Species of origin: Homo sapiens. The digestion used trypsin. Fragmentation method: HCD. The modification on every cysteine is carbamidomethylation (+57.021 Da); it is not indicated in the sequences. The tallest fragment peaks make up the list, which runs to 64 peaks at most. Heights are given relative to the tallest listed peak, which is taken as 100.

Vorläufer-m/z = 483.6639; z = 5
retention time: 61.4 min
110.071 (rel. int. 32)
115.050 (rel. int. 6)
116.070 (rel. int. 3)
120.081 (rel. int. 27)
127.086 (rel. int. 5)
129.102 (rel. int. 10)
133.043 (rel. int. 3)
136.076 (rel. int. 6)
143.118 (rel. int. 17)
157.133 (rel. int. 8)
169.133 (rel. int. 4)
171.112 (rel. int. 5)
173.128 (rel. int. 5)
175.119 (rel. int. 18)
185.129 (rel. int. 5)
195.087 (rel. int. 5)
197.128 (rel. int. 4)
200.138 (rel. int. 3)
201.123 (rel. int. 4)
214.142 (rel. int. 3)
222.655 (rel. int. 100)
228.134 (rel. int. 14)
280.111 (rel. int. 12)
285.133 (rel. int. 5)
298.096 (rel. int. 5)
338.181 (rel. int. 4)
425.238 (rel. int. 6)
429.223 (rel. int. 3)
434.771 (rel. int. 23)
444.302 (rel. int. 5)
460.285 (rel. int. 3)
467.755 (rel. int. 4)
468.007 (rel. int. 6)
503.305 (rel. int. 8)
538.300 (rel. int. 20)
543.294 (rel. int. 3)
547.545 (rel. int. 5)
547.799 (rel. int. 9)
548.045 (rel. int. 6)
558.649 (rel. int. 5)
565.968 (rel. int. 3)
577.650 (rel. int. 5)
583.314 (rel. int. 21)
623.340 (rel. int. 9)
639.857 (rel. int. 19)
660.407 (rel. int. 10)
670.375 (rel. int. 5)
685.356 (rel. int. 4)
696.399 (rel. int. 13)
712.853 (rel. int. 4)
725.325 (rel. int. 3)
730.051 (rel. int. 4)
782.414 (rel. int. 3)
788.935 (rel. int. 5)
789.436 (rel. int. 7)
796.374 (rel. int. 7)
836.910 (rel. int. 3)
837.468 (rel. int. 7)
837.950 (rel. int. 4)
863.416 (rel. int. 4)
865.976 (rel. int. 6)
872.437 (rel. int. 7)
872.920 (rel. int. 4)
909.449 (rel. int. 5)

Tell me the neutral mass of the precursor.
2413.283 Da; that is (m/z − 1.00728) times 5.

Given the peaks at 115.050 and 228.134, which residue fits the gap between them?
The peaks are 113.084 apart, matching leucine or isoleucine (L/I) with residue mass 113.084.

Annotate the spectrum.
175.119 = y1+ +R | 444.302 = y3+ +LR | 222.655 = y3++ | 434.771 = y7++ | 503.305 = y8++ +H | 583.314 = y9++ +C | 639.857 = y10++ +L | 696.399 = y11++ +L | 788.935 = y13++ +GQ | 837.468 = y14++ +P | 558.649 = y14+++ | 865.976 = y15++ +G | 577.650 = y15+++ | 623.340 = y16+++ +H | 115.050 = b2+ +GG | 228.134 = b3+ +L | 214.142 = y3-NH3++ | 200.138 = a3+ | 143.118 = GL-CO internal | 157.133 = LA-CO internal | 169.133 = PV-CO internal | 171.112 = GL internal | 185.129 = LA internal | 195.087 = HG internal | 197.128 = PV internal | 285.133 = FH internal | 298.096 = CH internal | 425.238 = PVLD internal | 110.071 = H immonium | 120.081 = F immonium | 133.043 = C(cam) immonium | 789.436 = y13++ isotope

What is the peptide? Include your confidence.
GGLATFHGPGQLLCHPVLDLRR [confident]

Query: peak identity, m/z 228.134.
Ion b3+ is the peak at m/z 228.134: the first 3 residues (GGL), charge 1+.